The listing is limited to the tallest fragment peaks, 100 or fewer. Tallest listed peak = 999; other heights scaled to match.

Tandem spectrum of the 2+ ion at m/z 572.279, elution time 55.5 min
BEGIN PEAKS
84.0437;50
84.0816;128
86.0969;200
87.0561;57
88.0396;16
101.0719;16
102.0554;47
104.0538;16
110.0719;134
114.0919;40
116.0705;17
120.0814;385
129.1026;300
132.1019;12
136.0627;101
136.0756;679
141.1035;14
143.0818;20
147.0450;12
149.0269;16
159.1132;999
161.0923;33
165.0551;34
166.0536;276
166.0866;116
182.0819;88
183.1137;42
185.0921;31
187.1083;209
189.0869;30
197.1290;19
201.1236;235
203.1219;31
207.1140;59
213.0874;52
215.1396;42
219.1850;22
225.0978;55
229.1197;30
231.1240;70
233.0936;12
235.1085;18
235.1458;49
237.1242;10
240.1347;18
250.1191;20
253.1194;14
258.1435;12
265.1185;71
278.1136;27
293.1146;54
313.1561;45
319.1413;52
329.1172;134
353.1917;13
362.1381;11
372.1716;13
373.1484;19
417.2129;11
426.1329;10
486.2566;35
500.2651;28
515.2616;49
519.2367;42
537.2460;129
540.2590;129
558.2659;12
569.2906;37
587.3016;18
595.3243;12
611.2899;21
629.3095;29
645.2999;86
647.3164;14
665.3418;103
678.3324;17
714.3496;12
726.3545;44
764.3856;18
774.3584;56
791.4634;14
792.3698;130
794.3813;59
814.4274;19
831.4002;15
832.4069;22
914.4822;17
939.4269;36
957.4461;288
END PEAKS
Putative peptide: SVYEKHSFF (prob. 99%)
PTMs: none
Elemental formula: C55H74N12O15
Monoisotopic mass: 1142.5397 Da
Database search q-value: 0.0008
Protein match: Protein Lines homolog 1 (LINS1, Q8NG48)
Species: Homo sapiens
Precursor neutral mass: 1142.543 Da
Fragment matches:
- y1, 166.0866
- y2, 313.1561
- y4, 537.2460
- y5, 665.3418
- y6, 794.3813
- y7, 957.4461
- b2, 187.1083
- b7, 831.4002
- y4-H2O, 519.2367
- b6-H2O, 726.3545
- a2, 159.1132
- int. SF-CO, 207.1140
- int. HS, 225.0978
- int. SF, 235.1085
- int. EK-H2O, 240.1347
- int. EK, 258.1435
- int. YE-CO, 265.1185
- int. YE, 293.1146
- int. KHS, 353.1917
- int. KHSF, 500.2651
- int. YEKH, 558.2659
- immonium E-H2O, 84.0437
- immonium K-NH3, 84.0816
- immonium E, 102.0554
- immonium H, 110.0719
- immonium F, 120.0814
- immonium Y, 136.0756

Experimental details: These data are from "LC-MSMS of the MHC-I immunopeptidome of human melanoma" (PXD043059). The sample was taken from Homo sapiens. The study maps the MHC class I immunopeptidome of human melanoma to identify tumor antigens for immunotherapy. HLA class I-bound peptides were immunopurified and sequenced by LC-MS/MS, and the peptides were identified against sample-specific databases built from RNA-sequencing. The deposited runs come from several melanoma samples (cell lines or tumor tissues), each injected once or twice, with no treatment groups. Enzyme: none (no digestion step). Spectra were acquired on orbitrap.